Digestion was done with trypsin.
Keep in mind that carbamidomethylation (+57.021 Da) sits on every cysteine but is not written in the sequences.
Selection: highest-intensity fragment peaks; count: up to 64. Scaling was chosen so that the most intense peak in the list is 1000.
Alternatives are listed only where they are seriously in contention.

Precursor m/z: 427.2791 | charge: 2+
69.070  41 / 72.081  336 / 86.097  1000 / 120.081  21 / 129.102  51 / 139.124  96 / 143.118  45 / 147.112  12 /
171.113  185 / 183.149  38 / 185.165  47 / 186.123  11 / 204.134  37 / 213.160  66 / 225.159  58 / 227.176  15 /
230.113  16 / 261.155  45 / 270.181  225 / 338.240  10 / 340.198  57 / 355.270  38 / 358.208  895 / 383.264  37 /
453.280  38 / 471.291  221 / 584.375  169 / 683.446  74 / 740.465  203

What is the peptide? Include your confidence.
1. IGVLLPGGK | 99%

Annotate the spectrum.
immonium V at 72.081, immonium L/I at 86.097, y1-H2O+ at 129.102, a2+ at 143.118, y1+ at 147.112, b2+ at 171.113, int(VL-CO) at 185.165, y2-H2O+ at 186.123, y2+ at 204.134, int(VL) at 213.160, int(LL) at 227.176, y3+ at 261.155, b3+ at 270.181, y4-H2O+ at 340.198, a4+ at 355.270, y4+ at 358.208, b4+ at 383.264, y5+ at 471.291, y6+ at 584.375, y7+ at 683.446, y8+ at 740.465